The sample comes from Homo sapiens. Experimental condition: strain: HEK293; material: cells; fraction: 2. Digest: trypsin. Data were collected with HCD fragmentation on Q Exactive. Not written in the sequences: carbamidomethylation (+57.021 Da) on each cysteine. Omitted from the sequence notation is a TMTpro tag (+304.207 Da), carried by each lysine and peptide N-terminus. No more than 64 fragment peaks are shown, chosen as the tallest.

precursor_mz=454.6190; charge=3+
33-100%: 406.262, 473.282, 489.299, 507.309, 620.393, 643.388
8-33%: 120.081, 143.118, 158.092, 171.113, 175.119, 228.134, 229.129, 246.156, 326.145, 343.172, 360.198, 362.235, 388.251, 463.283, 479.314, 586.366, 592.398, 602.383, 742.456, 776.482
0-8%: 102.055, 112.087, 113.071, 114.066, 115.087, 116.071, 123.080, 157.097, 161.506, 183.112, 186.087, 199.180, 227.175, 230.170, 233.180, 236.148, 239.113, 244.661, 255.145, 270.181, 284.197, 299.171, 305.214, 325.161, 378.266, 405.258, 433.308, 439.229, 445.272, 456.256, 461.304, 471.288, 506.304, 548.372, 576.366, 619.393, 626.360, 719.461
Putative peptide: TTLVGLLNAR (high)
Modifications: only the fixed ones | Monoisotopic mass: 1360.8363 Da | Mass error: -0.8 ppm | Bond coverage: 9 of 9 | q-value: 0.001 | Protein: Nuclear cap-binding protein subunit 1 (NCBP1, Q09161) | Organism: Homo sapiens | Neutral mass: 1360.835 Da | Specificity: one end was not made by the enzyme | Order taken from the database: none
Peak assignments:
112.087,imm. R-NH3
143.118,internal GL-CO
157.097,internal VG
158.092,y1-NH3
171.113,internal GL
175.119,y1
186.087,internal NA
199.180,internal LL-CO
227.175,internal LL
228.134,internal LN
229.129,y2-NH3
246.156,y2
270.181,internal LVG
284.197,internal GLL
299.171,internal LNA
305.214,intact tag
343.172,y3-NH3
360.198,y3
378.266,a1
406.262,b1
456.256,y4-NH3
473.282,y4
479.314,a2
489.299,b2-H2O
507.309,b2
586.366,y5
592.398,a3
602.383,b3-H2O
620.393,b3
626.360,y6-NH3
643.388,y6
719.461,b4
742.456,y7
776.482,b5